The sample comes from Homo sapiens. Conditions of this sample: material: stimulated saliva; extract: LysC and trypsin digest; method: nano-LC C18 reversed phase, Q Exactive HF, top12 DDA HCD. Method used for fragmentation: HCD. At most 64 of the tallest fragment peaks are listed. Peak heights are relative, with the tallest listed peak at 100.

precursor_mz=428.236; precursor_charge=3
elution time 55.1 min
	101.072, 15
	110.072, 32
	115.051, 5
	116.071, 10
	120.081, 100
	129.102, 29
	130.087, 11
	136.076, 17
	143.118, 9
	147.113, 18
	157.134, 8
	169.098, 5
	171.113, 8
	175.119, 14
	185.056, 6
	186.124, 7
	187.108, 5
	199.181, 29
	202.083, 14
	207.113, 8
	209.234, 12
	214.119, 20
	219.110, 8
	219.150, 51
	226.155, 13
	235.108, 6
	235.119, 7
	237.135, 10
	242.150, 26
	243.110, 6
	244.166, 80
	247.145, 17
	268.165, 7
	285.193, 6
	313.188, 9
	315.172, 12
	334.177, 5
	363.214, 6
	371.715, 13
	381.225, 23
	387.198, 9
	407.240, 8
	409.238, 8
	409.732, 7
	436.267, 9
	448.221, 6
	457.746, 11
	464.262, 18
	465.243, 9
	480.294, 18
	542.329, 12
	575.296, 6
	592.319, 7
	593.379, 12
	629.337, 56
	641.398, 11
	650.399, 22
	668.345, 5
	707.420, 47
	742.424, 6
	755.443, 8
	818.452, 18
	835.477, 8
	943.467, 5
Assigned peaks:
m/z 147.113: y1
m/z 244.166: y2
m/z 381.225: y3
m/z 480.294: y4
m/z 593.379: y5
m/z 650.399: y6
m/z 707.420: y7
m/z 835.477: y8
m/z 592.319: y11 2+
m/z 247.145: b2
m/z 334.177: b3
m/z 448.221: b4
m/z 129.102: y1-H2O
m/z 130.087: y1-NH3
m/z 226.155: y2-H2O
m/z 363.214: y3-H2O
m/z 818.452: y8-NH3
m/z 409.732: y8-NH3 2+
m/z 219.150: a2
m/z 115.051: internal-GG
m/z 143.118: internal-GL-CO
m/z 171.113: internal-GL
m/z 202.083: internal-SN
m/z 207.113: internal-FS-CO
m/z 235.108: internal-FS
m/z 235.119: internal-HP
m/z 237.135: internal-VH
m/z 243.110: internal-NQ
m/z 407.240: internal-GLVH
m/z 101.072: Imm-Q
m/z 110.072: Imm-H
m/z 120.081: Imm-F
Leading candidate: VFSNQGGLVHPK
Est. probability: 0.99
Cleavages seen: 11 of 11 | Species: Homo sapiens | Precursor neutral mass: 1281.686 Da | Stretches of unproven order: none